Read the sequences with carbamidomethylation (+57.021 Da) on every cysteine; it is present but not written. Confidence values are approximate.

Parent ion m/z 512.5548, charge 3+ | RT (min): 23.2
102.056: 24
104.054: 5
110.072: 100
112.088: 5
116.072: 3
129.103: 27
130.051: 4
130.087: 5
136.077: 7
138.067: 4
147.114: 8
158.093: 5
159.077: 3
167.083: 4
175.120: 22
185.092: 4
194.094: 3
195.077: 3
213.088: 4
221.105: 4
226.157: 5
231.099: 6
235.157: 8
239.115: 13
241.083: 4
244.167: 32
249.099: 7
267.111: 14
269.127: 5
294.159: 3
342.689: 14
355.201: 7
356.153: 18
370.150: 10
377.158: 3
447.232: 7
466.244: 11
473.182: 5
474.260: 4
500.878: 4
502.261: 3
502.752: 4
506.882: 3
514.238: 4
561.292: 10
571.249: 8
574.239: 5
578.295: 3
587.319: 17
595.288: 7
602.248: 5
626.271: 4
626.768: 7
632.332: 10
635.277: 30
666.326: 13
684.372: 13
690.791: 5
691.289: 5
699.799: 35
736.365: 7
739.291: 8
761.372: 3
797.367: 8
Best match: unknown
Measured neutral mass: 1534.643 Da

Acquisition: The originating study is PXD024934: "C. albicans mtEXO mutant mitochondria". Source organism: Candida albicans. Digest: trypsin. The instrument in this experiment was LTQ Orbitrap Elite; ions were fragmented by HCD.